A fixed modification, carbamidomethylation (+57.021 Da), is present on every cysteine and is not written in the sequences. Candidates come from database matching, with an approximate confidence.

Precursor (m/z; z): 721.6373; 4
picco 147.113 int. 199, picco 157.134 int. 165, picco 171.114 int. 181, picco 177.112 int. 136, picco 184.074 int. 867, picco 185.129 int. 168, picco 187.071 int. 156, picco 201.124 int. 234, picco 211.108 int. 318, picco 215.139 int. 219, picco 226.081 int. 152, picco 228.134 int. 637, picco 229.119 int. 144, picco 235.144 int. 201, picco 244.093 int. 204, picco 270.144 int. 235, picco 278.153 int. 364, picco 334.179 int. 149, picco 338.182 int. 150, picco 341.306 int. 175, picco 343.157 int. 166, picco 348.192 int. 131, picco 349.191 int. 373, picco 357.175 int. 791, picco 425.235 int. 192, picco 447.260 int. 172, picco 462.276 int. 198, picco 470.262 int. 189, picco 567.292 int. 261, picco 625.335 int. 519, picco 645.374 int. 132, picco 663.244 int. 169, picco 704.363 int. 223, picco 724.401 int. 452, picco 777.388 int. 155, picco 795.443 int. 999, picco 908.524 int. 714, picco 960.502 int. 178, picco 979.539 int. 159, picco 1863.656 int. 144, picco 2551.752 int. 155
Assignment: LNEIVDAANAVISHIDQTALAVYIAMK
Conf.: 0.90
Formula: C128H211N33O40S
Monoisotopic mass: 2882.5212 Da
Share of listed intensity explained: 66%
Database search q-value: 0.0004
Observed mass: 2882.520 Da
Stretches of unproven order: L1-N2, V5-A19
Peaks accounted for: [(147.113, "y1"), (157.134, "int(AL-CO)"), (171.114, "int(AV)"), (185.129, "int(AL)"), (187.071, "int(DA)"), (201.124, "int(IS)"), (211.108, "b2-NH3"), (226.081, "int(NE-H2O)"), (228.134, "b2"), (229.119, "int(ID)"), (244.093, "int(NE)"), (278.153, "y2"), (338.182, "int(ISH)"), (348.192, "int(YIA)"), (349.191, "y3"), (357.175, "b3"), (447.260, "int(LAVY)"), (462.276, "y4"), (470.262, "b4"), (625.335, "y5"), (724.401, "y6"), (795.443, "y7"), (908.524, "y8")]

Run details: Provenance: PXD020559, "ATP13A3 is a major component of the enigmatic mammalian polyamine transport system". The biological source of the sample is Cricetulus griseus. The sample: strain: CHO cells; material: cells; extract: membrane fraction. The peptides come from proteins digested with trypsin. Data acquired on Q Exactive HF. These are deconvoluted peaks, so an ion of higher charge, the precursor included, can appear at its 1+ m/z.